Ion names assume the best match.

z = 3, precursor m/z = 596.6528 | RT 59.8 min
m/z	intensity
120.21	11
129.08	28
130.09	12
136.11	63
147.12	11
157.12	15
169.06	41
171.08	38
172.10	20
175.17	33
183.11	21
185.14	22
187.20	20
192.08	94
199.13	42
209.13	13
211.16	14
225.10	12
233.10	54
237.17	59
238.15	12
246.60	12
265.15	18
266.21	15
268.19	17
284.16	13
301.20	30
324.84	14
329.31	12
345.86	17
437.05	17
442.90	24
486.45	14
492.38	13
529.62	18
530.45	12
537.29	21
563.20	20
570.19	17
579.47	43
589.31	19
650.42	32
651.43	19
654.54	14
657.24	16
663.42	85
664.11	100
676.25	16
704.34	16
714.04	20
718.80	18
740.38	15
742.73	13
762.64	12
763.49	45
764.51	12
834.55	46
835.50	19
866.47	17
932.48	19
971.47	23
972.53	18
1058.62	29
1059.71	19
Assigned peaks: 175.17: y1 +R; 537.29: y4 +TFN; 650.42: y5 +L; 763.49: y6 +I; 834.55: y7 +A; 971.47: y8 +H; 486.45: y8 2+; 324.84: y8 3+; 1058.62: y9 +S; 579.47: y10 2+ +V; 663.42: y12 2+ +PA; 442.90: y12 3+; 714.04: y13 2+ +T; 762.64: y14 2+ +P; 265.15: b2 +YT; 157.12: y1-H2O; 654.54: y12-H2O 2+; 237.17: a2; 120.21: F immonium; 136.11: Y immonium; 764.51: y6 M+1; 835.50: y7 M+1; 972.53: y8 M+1; 1059.71: y9 M+1
Best hit: YTPTPAVSHAILTFNR
Certainty: confident, 99%
Mods: none; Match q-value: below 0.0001; Source protein: Phosphoglucomutase, alpha-D-glucose phosphate-specific (pgm, A0QUA6); Protein's organism: Mycolicibacterium smegmatis; Order not shown by the fragments: Y1-T2, P5-A6, T13-N15

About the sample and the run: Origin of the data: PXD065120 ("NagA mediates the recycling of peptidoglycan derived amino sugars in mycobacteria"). The sample originates from Mycolicibacterium smegmatis. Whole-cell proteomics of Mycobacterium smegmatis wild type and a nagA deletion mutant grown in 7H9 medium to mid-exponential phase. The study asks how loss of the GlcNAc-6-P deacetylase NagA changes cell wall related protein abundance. Sample conditions: material: whole cells; medium: Middlebrook 7H9; time: mid-exponential phase (OD600 0.8); genotype: nagA deletion mutant. Peptides were generated by digestion with trypsin. Tandem mass spectra were obtained on Orbitrap Fusion. Fragment masses are of low resolution, good to about 0.5 m/z.